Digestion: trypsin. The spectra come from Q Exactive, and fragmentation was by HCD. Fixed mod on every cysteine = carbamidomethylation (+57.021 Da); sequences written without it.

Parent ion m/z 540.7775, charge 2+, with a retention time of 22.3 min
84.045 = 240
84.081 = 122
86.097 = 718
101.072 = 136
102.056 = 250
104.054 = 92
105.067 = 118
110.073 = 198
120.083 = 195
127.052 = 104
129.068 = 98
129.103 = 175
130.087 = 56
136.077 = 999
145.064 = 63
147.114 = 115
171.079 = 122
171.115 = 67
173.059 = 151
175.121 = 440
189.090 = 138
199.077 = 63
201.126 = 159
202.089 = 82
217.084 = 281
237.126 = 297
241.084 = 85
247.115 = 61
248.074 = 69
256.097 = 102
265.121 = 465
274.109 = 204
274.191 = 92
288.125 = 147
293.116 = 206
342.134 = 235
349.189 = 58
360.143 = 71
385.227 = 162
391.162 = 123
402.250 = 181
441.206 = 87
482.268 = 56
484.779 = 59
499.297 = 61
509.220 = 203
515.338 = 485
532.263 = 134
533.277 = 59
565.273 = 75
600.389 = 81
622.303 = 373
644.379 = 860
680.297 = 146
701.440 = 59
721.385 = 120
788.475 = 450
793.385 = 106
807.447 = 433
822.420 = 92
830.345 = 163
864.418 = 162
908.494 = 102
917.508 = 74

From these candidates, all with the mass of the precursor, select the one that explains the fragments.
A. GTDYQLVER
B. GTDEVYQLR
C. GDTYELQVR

GDTYELQVR, candidate C. b and y ions with a match: 3 for A, 2 for B and 8 for C.

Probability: 99%
Peak labels: [(84.045, "E-H2O immonium"), (86.097, "L/I immonium"), (101.072, "Q immonium"), (102.056, "E immonium"), (136.077, "Y immonium"), (145.064, "a2"), (173.059, "b2"), (175.121, "y1"), (256.097, "b3-H2O"), (274.109, "b3"), (274.191, "y2"), (385.227, "y3-NH3"), (402.250, "y3"), (515.338, "y4"), (532.263, "parent-NH3++"), (644.379, "y5"), (807.447, "y6"), (908.494, "y7")]